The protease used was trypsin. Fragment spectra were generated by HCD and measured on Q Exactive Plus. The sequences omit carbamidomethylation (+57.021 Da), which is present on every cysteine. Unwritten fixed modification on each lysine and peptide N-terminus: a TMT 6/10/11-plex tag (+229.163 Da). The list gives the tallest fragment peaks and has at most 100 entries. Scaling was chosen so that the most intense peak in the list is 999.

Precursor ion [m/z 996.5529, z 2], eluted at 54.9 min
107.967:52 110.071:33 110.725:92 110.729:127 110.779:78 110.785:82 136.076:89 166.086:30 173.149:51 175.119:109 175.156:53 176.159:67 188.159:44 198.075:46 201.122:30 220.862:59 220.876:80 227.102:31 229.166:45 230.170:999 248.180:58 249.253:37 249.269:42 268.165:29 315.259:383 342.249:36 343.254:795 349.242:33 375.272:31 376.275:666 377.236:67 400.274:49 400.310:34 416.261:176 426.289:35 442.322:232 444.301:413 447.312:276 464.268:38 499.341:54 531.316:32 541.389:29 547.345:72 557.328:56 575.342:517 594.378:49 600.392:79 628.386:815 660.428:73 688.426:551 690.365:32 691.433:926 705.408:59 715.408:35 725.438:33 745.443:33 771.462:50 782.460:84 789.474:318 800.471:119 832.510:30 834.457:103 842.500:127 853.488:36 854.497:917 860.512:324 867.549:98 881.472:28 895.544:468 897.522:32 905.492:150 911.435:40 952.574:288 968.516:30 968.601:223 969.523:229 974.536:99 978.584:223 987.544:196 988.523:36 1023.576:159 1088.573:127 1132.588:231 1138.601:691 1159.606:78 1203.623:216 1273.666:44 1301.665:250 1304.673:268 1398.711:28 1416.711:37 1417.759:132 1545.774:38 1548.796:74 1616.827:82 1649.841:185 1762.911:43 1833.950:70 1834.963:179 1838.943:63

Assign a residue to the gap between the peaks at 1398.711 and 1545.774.
gap=147.063; residue=phenylalanine (F); residue mass=147.068

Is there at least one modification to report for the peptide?
None to report.

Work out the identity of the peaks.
{"y1": 376.275, "y2": 447.312, "y3": 594.378, "y4": 691.433, "y5": 854.497, "y6": 969.523, "y7": 1132.588, "y8": 1203.623, "y9": 1304.673, "y10": 1417.759, "y11": 1548.796, "y12": 1649.841, "b1": 343.254, "b2": 444.301, "b3": 575.342, "b4": 688.426, "b5": 789.474, "b6": 860.512, "b7": 1023.576, "b8": 1138.601, "b9": 1301.665, "b10": 1398.711, "b11": 1545.774, "b12": 1616.827, "b2-H2O": 426.289, "b3-H2O": 557.328, "b5-H2O": 771.462, "b6-H2O": 842.500, "a1": 315.259, "a3": 547.345, "a4": 660.428, "a6": 832.510, "a9": 1273.666, "precursor-H2O++": 987.544, "immonium Y": 136.076, "intact tag": 230.170}

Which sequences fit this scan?
ITMLTAYDYPFAK - confident, 99%
Apparently also in the isolation window: FSLQEAPFELADLQR (2+, m/z 997.03): y1 175.119, y3 416.261, b2 464.268, b4 705.408, y6 715.408, b5 834.457, b6 905.492, y9 1088.573, y10 1159.606, y12 1416.711